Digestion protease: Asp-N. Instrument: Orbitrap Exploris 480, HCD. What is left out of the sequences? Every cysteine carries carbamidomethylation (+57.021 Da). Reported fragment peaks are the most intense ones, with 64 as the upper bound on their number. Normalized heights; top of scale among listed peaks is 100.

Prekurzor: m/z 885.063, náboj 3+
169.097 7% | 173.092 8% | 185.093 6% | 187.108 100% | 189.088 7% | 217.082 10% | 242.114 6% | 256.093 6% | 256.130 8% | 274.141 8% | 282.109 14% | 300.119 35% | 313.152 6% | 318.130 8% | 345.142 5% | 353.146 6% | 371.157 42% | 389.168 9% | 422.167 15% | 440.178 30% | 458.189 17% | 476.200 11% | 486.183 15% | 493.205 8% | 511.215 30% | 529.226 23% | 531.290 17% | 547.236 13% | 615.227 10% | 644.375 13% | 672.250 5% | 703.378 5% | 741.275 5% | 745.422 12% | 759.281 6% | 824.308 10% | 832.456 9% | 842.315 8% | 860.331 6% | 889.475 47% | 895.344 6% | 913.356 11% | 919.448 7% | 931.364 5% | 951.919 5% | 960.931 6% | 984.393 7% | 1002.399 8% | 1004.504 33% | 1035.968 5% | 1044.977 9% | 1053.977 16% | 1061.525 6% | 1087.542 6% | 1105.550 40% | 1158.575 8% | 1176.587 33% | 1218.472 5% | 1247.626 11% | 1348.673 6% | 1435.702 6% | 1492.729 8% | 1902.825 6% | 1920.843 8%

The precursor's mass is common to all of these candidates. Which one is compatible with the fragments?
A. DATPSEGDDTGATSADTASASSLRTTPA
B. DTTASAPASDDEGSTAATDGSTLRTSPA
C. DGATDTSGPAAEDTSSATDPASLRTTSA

B, sequence DTTASAPASDDEGSTAATDGSTLRTSPA. Count the b and y ions that match: 7 for A, 21 for B and 1 for C.

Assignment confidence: firm, 99%
Annotation: 169.097 y2-H2O; 173.092 int(TA); 185.093 int(SP); 187.108 y2; 189.088 a2; 217.082 b2; 256.130 y3-H2O; 274.141 y3; 300.119 b3-H2O; 318.130 b3; 345.142 int(ATDG); 371.157 b4-H2O; 389.168 b4; 458.189 b5-H2O; 476.200 b5; 486.183 int(PASDD); 529.226 b6-H2O; 531.290 y5; 547.236 b6; 615.227 int(PASDDE); 644.375 y6; 745.422 y7; 832.456 y8; 889.475 y9; 960.931 y20-H2O²⁺; 1004.504 y10; 1044.977 y22-H2O²⁺; 1053.977 y22²⁺; 1087.542 y11-H2O; 1105.550 y11; 1158.575 y12-H2O; 1176.587 y12; 1218.472 b13; 1247.626 y13; 1348.673 y14; 1435.702 y15; 1492.729 y16; 1920.843 y20-H2O